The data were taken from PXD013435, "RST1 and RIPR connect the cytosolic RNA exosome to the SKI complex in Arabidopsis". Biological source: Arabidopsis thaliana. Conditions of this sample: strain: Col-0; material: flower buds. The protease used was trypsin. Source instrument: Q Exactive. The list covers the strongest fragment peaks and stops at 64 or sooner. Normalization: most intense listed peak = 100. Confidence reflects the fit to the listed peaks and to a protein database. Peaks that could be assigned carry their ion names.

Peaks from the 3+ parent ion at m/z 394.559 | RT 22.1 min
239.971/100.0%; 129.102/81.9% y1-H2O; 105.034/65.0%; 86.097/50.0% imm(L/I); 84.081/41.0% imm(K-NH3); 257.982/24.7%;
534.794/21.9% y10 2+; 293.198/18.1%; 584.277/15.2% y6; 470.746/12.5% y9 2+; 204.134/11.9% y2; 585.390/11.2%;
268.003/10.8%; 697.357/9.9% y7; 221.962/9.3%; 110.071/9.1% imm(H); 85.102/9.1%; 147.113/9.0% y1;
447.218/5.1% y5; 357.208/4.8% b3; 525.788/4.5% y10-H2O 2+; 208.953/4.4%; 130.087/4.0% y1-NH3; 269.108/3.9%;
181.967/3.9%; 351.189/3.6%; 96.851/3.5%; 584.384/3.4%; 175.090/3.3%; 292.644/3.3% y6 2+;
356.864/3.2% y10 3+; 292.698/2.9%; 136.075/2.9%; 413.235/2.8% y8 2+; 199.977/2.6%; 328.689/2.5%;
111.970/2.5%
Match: IKDKIHGGEGK, probability 99%
Monoisotopic mass: 1180.6564 Da
Intensity explained: 50%
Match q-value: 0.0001
Protein match: Dehydrin HIRD11 (HIRD11, Q9SLJ2)
Organism: Arabidopsis thaliana
Neutral mass: 1180.655 Da
Order not shown by the fragments: G7-E9